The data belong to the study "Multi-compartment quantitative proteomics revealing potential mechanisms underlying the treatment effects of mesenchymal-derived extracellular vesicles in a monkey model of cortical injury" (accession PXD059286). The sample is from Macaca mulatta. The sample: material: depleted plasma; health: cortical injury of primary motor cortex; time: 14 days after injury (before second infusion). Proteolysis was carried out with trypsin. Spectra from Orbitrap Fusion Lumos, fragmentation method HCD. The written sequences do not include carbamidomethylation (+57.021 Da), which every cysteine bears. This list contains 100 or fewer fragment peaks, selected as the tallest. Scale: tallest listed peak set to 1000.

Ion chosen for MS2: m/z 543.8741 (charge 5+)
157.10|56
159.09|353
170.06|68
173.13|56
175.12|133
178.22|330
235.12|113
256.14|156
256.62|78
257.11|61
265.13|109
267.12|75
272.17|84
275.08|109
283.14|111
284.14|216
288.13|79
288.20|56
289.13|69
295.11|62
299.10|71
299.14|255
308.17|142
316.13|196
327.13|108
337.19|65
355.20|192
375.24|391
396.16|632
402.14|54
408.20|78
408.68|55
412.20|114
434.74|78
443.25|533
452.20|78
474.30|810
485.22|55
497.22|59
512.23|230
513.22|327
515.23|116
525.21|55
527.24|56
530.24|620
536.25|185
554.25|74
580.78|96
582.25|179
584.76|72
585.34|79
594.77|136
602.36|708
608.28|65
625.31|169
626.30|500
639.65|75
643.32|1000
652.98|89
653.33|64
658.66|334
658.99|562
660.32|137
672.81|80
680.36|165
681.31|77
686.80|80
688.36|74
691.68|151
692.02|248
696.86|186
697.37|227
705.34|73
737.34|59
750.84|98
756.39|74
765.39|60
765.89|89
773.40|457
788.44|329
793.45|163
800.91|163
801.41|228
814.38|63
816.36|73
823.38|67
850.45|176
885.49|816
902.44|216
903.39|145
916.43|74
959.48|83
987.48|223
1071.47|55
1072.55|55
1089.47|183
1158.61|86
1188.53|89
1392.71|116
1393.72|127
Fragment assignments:
175.12: y1+ +R
288.20: y2+ +L
375.24: y3+ +S
474.30: y4+ +V
602.36: y5+ +Q
788.44: y6+ +W
885.49: y7+ +P
443.25: y7++
1158.61: y9+ +SW
1392.71: y11+ +PH
696.86: y11++
765.39: y12++ +H
800.91: y13++ +A
850.45: y14++ +V
639.65: y16+++ +GC
987.48: y17++ +G
658.66: y17+++
691.68: y18+++ +V
289.13: b2+ +KC
530.24: b5+ +PGS
643.32: b6+ +I
705.34: b19+++
585.34: y5-NH3+
434.74: y7-NH3++
756.39: y12-H2O++
512.23: b5-H2O+
513.22: b5-NH3+
256.62: b5-H2O++
625.31: b6-H2O+
626.30: b6-NH3+
814.38: b16-NH3++
157.10: int VG
235.12: int HP
256.14: int WP-CO
275.08: int GGC
284.14: int WP
355.20: int PGSI
412.20: int PWQ
159.09: immonium W
658.99: y17+++ M+1
692.02: y18+++ M+1
697.37: y11++ M+1
765.89: y12++ M+1
801.41: y13++ M+1
1393.72: y11+ M+1
Top hit: KCPGSIVGGCVAHPHSWPWQVSLR (confidence 99%)
Chemical formula: C121H183N37O31S2
Precursor error: +0.7 ppm
Cleavages seen: 17 of 23
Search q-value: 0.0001
Protein match: Apolipoprotein(a) (LPA, P14417)
Location: 1186-1209
Taxon: Macaca mulatta
Neutral mass: 2714.334 Da
Residues whose order the peaks leave open: K1-C2, P3-S5, G9-C10, P14-H15, S16-W17